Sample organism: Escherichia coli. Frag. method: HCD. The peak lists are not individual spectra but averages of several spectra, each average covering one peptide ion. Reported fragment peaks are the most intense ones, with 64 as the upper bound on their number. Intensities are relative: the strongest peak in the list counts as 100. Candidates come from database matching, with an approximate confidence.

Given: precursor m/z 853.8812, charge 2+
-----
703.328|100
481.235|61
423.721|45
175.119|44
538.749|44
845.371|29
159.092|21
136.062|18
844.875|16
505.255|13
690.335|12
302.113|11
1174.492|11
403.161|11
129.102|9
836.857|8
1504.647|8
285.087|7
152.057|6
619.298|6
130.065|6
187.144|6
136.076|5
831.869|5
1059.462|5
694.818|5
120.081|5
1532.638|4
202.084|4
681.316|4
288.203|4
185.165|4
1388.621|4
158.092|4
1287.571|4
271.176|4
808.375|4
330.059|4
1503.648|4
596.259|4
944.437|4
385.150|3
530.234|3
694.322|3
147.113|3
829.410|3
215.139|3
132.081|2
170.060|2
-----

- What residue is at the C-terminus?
  R, that is, arginine.

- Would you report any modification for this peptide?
  Yes. Mods: carbamidomethylation on C12.

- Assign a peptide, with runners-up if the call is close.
  WDTLDDDRANGC[Carbamidomethyl]IR
Posterior probability: 99%

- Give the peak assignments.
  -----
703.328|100 y12 2+
481.235|61 y8 2+
423.721|45 y7 2+
175.119|44 y1
538.749|44 y9 2+
845.371|29 parent-NH3 2+
159.092|21 immonium W
136.062|18 unassigned
844.875|16 parent-H2O 2+
505.255|13 y4
690.335|12 y6
302.113|11 b2
1174.492|11 y10-NH3
403.161|11 b3
129.102|9 unassigned
836.857|8 unassigned
1504.647|8 a13
285.087|7 unassigned
152.057|6 unassigned
619.298|6 y5
130.065|6 unassigned
187.144|6 internal TL-CO
136.076|5 unassigned
831.869|5 unassigned
1059.462|5 y9-NH3
694.818|5 y12-NH3 2+
120.081|5 unassigned
1532.638|4 b13
202.084|4 unassigned
681.316|4 unassigned
288.203|4 y2
185.165|4 unassigned
1388.621|4 y12-NH3
158.092|4 y1-NH3
1287.571|4 y11-NH3
271.176|4 y2-NH3
808.375|4 unassigned
330.059|4 unassigned
1503.648|4 y13-NH3
596.259|4 y10 2+
944.437|4 y8-NH3
385.150|3 b3-H2O
530.234|3 y9-NH3 2+
694.322|3 y12-H2O 2+
147.113|3 unassigned
829.410|3 y7-NH3
215.139|3 internal TL
132.081|2 unassigned
170.060|2 unassigned
-----